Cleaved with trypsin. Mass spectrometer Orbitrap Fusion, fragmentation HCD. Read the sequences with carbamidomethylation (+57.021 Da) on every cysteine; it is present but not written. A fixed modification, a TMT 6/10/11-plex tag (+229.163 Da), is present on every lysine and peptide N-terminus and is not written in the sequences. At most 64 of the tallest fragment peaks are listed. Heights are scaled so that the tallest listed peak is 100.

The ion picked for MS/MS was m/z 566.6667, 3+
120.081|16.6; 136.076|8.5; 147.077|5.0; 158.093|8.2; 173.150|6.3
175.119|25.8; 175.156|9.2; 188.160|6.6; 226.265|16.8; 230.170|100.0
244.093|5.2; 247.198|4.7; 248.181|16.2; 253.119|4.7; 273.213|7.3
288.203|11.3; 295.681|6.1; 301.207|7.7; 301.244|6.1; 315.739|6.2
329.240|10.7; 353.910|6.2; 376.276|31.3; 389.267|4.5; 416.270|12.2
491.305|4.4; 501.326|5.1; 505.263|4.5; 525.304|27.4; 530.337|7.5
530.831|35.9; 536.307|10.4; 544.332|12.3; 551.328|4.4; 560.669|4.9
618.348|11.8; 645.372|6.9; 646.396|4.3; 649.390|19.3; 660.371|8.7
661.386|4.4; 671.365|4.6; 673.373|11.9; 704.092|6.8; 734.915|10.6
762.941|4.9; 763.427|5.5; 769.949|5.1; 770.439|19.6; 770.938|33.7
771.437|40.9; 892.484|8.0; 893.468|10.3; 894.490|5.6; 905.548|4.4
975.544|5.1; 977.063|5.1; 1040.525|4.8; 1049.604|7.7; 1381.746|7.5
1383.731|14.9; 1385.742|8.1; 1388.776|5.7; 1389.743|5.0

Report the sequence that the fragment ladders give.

The precursor ion (m/z 566.6667, charge 3+) has a neutral mass of 1696.978 Da.

y ladder as read from the C-terminus, with water plus a proton (19.018) as the base:
y1 376.276: +357.258 = K(+229.16)
y2 536.307: +160.031 = C(+57.02)
y3 649.390: +113.083 = L/I
y5 893.468: +244.078 = a gap (could be D + E, or M(+15.99) + P, in either order)
y6 1040.525: +147.057 = F
From the last y ion up to MH+: 657.46 = a gap (could be A + K(+229.16), after taking off the terminal +229.16, in either order)

Reading the b ions from the N-terminus, with a proton (1.007) as the start:
b1 301.207: +300.200 = A with the terminal +229.16
b? 1049.604: +748.397 = a gap, left open
Gap from the last b ion to MH+ - H2O: 630.37 = a gap, left open

Across the two ladders, b 301.207 to the complement of y 1040.525: 357.26 = K(+229.16)

Result: AKF[244.078 Da]LCK, incomplete where a mass is shown. Mass does not tell L from I, so L stands for either.

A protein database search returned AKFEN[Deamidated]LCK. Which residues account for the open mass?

- EN[Deamidated]: calculated 244.070, observed 244.078
Calculated mass 1696.979 Da; observed 1696.978 Da.

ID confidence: high
Ion assignments: 376.276 is y1, 536.307 is y2, 649.390 is y3, 893.468 is y5, 1040.525 is y6, 301.207 is b1, 1049.604 is b5, 525.304 is b5++, 273.213 is a1, 560.669 is prec-H2O+++, 120.081 is imm. F, 230.170 is tag ion